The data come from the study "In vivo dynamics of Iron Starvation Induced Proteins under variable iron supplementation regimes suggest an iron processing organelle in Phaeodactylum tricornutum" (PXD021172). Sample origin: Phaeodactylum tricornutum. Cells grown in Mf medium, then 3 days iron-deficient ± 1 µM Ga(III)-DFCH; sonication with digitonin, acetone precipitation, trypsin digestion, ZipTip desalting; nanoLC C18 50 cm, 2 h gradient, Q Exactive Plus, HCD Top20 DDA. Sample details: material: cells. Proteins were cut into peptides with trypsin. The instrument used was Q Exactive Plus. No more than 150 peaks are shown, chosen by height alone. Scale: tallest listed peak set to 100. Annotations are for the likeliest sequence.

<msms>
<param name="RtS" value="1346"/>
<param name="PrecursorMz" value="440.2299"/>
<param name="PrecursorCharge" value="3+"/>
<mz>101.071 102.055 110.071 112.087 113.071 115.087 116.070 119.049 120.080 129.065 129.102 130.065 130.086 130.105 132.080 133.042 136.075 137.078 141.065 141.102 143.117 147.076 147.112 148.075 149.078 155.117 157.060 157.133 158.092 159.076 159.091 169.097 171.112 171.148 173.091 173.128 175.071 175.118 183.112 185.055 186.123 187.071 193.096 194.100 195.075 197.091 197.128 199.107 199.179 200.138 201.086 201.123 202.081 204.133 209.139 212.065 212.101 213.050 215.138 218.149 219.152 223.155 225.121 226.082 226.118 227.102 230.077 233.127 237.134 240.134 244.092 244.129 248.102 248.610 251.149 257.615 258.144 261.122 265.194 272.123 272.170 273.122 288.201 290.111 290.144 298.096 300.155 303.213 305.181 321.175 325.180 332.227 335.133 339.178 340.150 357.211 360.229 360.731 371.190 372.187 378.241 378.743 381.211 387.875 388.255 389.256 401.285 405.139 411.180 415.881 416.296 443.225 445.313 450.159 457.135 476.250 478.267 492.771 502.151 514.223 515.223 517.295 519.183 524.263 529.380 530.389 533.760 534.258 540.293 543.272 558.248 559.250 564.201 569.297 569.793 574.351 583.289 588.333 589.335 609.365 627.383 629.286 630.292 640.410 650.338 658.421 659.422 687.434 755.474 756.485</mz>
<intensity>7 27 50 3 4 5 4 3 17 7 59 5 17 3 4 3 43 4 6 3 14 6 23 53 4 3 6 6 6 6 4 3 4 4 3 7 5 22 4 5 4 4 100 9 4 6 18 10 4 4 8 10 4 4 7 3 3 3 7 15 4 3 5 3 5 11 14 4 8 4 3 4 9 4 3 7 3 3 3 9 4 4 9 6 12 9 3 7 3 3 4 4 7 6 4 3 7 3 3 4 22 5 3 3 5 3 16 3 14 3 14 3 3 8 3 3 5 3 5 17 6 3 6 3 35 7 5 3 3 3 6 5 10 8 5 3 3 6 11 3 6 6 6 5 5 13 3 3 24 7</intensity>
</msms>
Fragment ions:
193.096,a(1)+
129.102,y(1)-H2O+
136.075,immonium Y
529.380,y(4)+
102.055,immonium E
755.474,y(6)+
147.112,y(1)+
378.241,y(6)++
130.086,y(1)-NH3+
416.296,y(3)+
658.421,y(5)+
564.201,b(4)+
194.100,a(1)+ isotope
450.159,b(3)+
335.133,b(2)+
303.213,y(2)+
378.743,y(6)++ isotope
640.410,y(5)-H2O+
200.138,y(3)-NH3++
137.078,immonium Y isotope
130.105,y(1)-H2O+ isotope
659.422,y(5)+ isotope
112.087,immonium R-NH3
492.771,y(8)++
609.365,int(PELLR)
265.194,y(4)++
Rank 1: (+57.02)-YNDNPELLRK (75%)